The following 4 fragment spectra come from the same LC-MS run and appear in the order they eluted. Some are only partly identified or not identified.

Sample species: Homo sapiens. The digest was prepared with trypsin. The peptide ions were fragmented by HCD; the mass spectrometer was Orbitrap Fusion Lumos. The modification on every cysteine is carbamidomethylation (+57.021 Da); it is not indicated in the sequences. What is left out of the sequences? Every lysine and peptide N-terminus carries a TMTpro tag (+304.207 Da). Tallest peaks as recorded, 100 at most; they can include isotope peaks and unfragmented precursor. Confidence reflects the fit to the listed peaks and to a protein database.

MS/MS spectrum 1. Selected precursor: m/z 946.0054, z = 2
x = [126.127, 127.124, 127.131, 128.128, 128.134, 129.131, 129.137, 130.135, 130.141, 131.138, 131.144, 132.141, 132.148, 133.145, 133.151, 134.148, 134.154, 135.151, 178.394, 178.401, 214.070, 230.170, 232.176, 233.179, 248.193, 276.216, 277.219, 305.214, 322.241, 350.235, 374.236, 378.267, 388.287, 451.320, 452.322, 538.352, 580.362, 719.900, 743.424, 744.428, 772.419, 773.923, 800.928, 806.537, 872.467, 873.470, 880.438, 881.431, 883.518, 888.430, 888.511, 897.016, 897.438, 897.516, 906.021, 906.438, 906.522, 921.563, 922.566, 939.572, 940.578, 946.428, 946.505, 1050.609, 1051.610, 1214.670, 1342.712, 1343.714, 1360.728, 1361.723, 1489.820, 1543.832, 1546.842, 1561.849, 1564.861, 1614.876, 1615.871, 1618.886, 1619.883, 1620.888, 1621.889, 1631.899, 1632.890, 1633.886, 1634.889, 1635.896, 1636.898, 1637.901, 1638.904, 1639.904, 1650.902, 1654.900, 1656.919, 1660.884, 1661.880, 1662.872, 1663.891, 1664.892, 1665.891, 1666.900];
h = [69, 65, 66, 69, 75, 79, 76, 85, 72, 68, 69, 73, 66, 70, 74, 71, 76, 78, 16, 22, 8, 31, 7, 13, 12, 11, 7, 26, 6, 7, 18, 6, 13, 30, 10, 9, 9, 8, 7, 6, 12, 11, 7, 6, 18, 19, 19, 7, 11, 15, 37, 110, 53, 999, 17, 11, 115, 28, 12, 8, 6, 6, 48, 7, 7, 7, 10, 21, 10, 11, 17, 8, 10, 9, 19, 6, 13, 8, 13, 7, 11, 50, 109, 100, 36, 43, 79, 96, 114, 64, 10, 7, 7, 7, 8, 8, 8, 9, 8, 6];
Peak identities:
* 451.320 = y1 +K
* 580.362 = y2 +E
* 743.424 = y3 +Y
* 872.467 = y4 +E
* 806.537 = b2-H3PO4
* 921.563 = b3-H3PO4
* 1050.609 = b4-H3PO4
* 1342.712 = b6-H3PO4
* 897.016 = parent-H3PO4^2
* 305.214 = intact tag
* 126.127 = reporter ion
* 127.124 = reporter ion
* 127.131 = reporter ion
* 128.128 = reporter ion
* 128.134 = reporter ion
* 129.131 = reporter ion
* 129.137 = reporter ion
* 130.135 = reporter ion
* 130.141 = reporter ion
* 131.138 = reporter ion
* 131.144 = reporter ion
* 132.141 = reporter ion
* 132.148 = reporter ion
* 133.145 = reporter ion
* 133.151 = reporter ion
* 134.148 = reporter ion
* 134.154 = reporter ion
* 135.151 = reporter ion
* 452.322 = y1 13C
* 744.428 = y3 13C
* 873.470 = y4 13C
* 922.566 = b3-H3PO4 13C
* 1051.610 = b4-H3PO4 13C
Peptide matches:
#1 S(+79.97)KDEYEK | high, 90%

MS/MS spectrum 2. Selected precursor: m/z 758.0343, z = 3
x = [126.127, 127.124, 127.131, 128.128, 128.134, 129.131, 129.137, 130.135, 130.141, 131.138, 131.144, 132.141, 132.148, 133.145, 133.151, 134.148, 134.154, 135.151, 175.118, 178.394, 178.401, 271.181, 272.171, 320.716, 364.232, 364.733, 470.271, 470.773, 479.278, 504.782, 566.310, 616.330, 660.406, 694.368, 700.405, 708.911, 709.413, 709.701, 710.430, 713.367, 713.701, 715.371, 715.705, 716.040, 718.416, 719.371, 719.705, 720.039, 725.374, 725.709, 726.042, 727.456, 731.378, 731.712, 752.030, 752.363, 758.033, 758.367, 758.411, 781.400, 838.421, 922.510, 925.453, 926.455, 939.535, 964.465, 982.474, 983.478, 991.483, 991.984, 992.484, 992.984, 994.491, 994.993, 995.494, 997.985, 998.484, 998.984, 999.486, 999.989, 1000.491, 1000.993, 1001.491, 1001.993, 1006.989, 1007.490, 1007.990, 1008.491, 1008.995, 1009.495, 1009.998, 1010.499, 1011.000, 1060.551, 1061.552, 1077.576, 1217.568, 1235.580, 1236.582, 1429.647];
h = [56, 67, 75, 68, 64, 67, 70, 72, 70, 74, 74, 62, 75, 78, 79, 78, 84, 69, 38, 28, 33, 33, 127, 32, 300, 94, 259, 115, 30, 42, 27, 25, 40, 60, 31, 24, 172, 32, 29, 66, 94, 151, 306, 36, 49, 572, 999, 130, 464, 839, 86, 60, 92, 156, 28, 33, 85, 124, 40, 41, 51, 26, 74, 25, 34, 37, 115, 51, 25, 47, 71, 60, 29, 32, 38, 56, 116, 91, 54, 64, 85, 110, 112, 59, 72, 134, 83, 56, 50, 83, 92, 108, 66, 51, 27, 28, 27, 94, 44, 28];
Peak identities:
* 175.118 = y1 +R
* 272.171 = y2 +P
* 271.181 = y4^2 +LR
* 320.716 = y5^2 +V
* 727.456 = y6 +S
* 364.232 = y6^2
* 939.535 = y8 +PD
* 470.271 = y8^2
* 479.278 = b2 +SS
* 566.310 = b3 +S
* 694.368 = b4 +Q
* 781.400 = b5 +S
* 838.421 = b6 +G
* 925.453 = b7 +S
* 982.474 = b8 +G
* 710.430 = y6-NH3
* 922.510 = y8-NH3
* 504.782 = y9-H3PO4^2
* 964.465 = b8-H2O
* 1235.580 = b11-H3PO4
* 725.374 = parent-H3PO4^3
* 752.030 = parent-H2O^3
* 758.033 = parent^3
* 126.127 = reporter ion
* 127.124 = reporter ion
* 127.131 = reporter ion
* 128.128 = reporter ion
* 128.134 = reporter ion
* 129.131 = reporter ion
* 129.137 = reporter ion
* 130.135 = reporter ion
* 130.141 = reporter ion
* 131.138 = reporter ion
* 131.144 = reporter ion
* 132.141 = reporter ion
* 132.148 = reporter ion
* 133.145 = reporter ion
* 133.151 = reporter ion
* 134.148 = reporter ion
* 134.154 = reporter ion
* 135.151 = reporter ion
* 364.733 = y6^2 13C
* 470.773 = y8^2 13C
* 725.709 = parent-H3PO4^3 13C
* 726.042 = parent-H3PO4^3 13C2
* 752.363 = parent-H2O^3 13C
* 758.367 = parent^3 13C
* 926.455 = b7 13C
* 983.478 = b8 13C
* 1236.582 = b11-H3PO4 13C
Peptide matches:
#1 SSSQSGSGPSS(+79.97)PDSVLRPR | very high, 98%

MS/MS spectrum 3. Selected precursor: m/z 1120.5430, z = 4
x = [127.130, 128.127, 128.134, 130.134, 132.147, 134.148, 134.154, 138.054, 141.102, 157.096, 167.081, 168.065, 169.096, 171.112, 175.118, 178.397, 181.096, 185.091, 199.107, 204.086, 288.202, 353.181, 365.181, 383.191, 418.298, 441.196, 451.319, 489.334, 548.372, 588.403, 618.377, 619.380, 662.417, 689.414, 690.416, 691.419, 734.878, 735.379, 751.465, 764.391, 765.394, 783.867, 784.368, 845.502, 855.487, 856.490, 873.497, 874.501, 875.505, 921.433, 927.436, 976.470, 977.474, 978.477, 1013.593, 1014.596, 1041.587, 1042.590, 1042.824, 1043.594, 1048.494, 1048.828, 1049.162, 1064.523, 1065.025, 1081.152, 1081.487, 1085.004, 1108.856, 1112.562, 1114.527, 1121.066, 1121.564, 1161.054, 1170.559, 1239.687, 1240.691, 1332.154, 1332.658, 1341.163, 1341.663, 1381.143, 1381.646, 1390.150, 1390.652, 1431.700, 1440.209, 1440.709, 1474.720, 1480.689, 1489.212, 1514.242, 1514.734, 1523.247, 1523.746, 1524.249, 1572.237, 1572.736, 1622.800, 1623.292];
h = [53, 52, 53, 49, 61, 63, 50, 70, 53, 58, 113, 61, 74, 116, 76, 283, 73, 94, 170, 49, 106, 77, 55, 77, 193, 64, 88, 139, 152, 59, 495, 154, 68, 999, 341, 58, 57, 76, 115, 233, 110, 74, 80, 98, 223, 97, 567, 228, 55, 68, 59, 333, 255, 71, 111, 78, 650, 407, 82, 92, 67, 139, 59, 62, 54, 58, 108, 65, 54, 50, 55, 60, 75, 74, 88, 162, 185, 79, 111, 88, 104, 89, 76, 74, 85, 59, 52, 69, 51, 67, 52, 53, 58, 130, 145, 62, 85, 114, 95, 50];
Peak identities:
* 175.118 = y1 +R
* 288.202 = y2 +L
* 764.391 = y6
* 976.470 = y8 +PD
* 783.867 = y13^2
* 418.298 = b1 +L
* 489.334 = b2 +A
* 618.377 = b3 +E
* 689.414 = b4 +A
* 873.497 = b6 +PS
* 1041.587 = b8 +PA
* 1239.687 = b10 +PT
* 734.878 = y13-H3PO4^2
* 1381.143 = y25-NH3^2
* 855.487 = b6-H2O
* 845.502 = a6
* 1013.593 = a8
* 141.102 = int(AP-CO)
* 157.096 = int(PS-CO)
* 167.081 = int(PS-H2O)
* 169.096 = int(AP)
* 171.112 = int(LG)
* 181.096 = int(PT-H2O)
* 185.091 = int(PS)
* 199.107 = int(PT)
* 353.181 = int(APSP)
* 383.191 = int(DLGP)
* 441.196 = int(PVED)
* 127.130 = reporter ion
* 128.127 = reporter ion
* 128.134 = reporter ion
* 130.134 = reporter ion
* 132.147 = reporter ion
* 134.148 = reporter ion
* 134.154 = reporter ion
* 619.380 = b3 13C
* 690.416 = b4 13C
* 691.419 = b4 13C2
* 735.379 = y13-H3PO4^2 13C
* 765.394 = y6 13C
* 784.368 = y13^2 13C
* 856.490 = b6-H2O 13C
* 874.501 = b6 13C
* 875.505 = b6 13C2
* 977.474 = y8 13C
* 978.477 = y8 13C2
* 1014.596 = a8 13C
* 1042.590 = b8 13C
* 1043.594 = b8 13C2
* 1240.691 = b10 13C
* 1381.646 = y25-NH3^2 13C
Peptide matches:
#1 LAEAPSPAPTPS(+79.97)PTPVEDLGPQTSTSPGRLS(+79.97)PDFAEELR | moderate, 65%
#2 LAEAPSPAPTPSPT(+79.97)PVEDLGPQTSTSPGRLS(+79.97)PDFAEELR | very low, 30%

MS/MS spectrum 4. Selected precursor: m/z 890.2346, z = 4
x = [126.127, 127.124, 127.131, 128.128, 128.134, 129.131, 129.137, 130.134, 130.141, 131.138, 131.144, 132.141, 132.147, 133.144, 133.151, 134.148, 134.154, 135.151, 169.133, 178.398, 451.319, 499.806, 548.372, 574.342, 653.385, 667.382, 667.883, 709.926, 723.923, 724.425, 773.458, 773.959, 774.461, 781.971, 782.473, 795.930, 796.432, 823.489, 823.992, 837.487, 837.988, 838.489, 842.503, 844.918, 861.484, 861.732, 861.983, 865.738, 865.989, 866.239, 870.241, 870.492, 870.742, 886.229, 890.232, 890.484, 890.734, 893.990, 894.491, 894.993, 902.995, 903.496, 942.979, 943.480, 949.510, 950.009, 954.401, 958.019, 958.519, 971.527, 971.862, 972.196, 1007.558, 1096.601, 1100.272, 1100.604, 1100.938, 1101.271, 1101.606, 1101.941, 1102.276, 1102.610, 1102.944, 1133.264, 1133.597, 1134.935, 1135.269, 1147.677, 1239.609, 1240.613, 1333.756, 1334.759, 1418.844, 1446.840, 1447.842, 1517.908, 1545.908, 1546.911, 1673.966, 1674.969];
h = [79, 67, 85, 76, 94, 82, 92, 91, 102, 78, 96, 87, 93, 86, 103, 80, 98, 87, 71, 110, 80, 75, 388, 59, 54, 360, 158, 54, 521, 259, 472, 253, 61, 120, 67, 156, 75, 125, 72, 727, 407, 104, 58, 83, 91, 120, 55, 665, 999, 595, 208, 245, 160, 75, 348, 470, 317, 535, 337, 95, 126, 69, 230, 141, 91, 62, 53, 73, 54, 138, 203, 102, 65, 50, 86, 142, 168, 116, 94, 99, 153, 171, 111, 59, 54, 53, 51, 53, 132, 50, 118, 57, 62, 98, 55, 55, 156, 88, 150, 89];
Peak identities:
* 451.319 = y1 +K
* 548.372 = y2 +P
* 844.918 = y13^2
* 942.979 = y15^2 +PV
* 1147.677 = b7
* 574.342 = b7^2
* 1333.756 = b8 +W
* 667.382 = b8^2
* 1446.840 = b9 +I
* 723.923 = b9^2
* 1545.908 = b10 +V
* 773.458 = b10^2
* 1673.966 = b11 +Q
* 837.487 = b11^2
* 842.503 = y6-H3PO4
* 499.806 = y7-H3PO4^2
* 795.930 = y13-H3PO4^2
* 893.990 = y15-H3PO4^2
* 958.019 = y16-H3PO4^2
* 1418.844 = a9
* 1517.908 = a10
* 865.738 = parent-H3PO4^4
* 890.232 = parent^4
* 126.127 = reporter ion
* 127.124 = reporter ion
* 127.131 = reporter ion
* 128.128 = reporter ion
* 128.134 = reporter ion
* 129.131 = reporter ion
* 129.137 = reporter ion
* 130.134 = reporter ion
* 130.141 = reporter ion
* 131.138 = reporter ion
* 131.144 = reporter ion
* 132.141 = reporter ion
* 132.147 = reporter ion
* 133.144 = reporter ion
* 133.151 = reporter ion
* 134.148 = reporter ion
* 134.154 = reporter ion
* 135.151 = reporter ion
* 667.883 = b8^2 13C
* 724.425 = b9^2 13C
* 773.959 = b10^2 13C
* 774.461 = b10^2 13C2
* 796.432 = y13-H3PO4^2 13C
* 837.988 = b11^2 13C
* 838.489 = b11^2 13C2
* 865.989 = parent-H3PO4^4 13C
* 866.239 = parent-H3PO4^4 13C2
* 890.484 = parent^4 13C
* 890.734 = parent^4 13C2
* 894.491 = y15-H3PO4^2 13C
* 894.993 = y15-H3PO4^2 13C2
* 943.480 = y15^2 13C
* 958.519 = y16-H3PO4^2 13C
* 1334.759 = b8 13C
* 1447.842 = b9 13C
* 1546.911 = b10 13C
* 1674.969 = b11 13C
Peptide matches:
#1 LIRPEYAWIVQPVSGAVYDRPGAS(+79.97)PK | very high, 99%